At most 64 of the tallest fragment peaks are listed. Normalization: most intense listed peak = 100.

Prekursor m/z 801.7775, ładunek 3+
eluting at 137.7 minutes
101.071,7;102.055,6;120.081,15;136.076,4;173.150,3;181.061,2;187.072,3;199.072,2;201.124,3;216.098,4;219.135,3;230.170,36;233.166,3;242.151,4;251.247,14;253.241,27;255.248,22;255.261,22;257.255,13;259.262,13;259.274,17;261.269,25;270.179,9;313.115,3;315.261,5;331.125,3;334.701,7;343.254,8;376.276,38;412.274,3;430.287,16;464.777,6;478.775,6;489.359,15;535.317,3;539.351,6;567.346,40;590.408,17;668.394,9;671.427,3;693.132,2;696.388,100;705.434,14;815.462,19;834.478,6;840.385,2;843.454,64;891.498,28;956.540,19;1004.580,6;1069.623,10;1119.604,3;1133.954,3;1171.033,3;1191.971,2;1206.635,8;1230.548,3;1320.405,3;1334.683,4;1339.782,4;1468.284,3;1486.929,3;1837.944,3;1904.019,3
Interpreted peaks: 376.276 is y1, 489.359 is y2, 590.408 is y3, 705.434 is y4, 834.478 is y5, 891.498 is y6, 1004.580 is y7, 1119.604 is y8, 1206.635 is y9, 343.254 is b1, 430.287 is b2, 567.346 is b3, 696.388 is b4, 843.454 is b5, 956.540 is b6, 478.775 is b6++, 1069.623 is b7, 535.317 is b7++, 412.274 is b2-H2O, 315.261 is a1, 539.351 is a3, 668.394 is a4, 815.462 is a5, 187.072 is GE internal, 216.098 is QS internal, 242.151 is LQ internal, 313.115 is QSD-H2O internal, 331.125 is QSD internal, 101.071 is imm. Q, 102.055 is imm. E, 120.081 is imm. F, 230.170 is cleaved tag
Call: [+229.1629]-LSHEFLLQSDIGEDTIK[+229.1629]
Assignment confidence: near certain, 99%
Modified residues: a TMT 6/10/11-plex tag on the N-terminus and a TMT 6/10/11-plex tag on K17
Matched intensity: 69%
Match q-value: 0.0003
Source protein: Prolyl-tRNA synthetase (MGAL_10B062011, A0A8B6EXV2)
Residues: 88-104
Organism: Mytilus galloprovincialis
Stretches of unproven order: none

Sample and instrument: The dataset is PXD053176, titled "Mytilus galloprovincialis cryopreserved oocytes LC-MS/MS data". Organism(s): Mytilus galloprovincialis. The sample: material: oocytes; multiplexed conditions: seawater control, DMSO 1.5 M, ethylene glycol 1.5 M, each cryoprotectant with flash freezing or monitored slow freezing; fraction: 4. Cleavage enzyme: trypsin. Acquisition was done on LTQ Orbitrap Elite.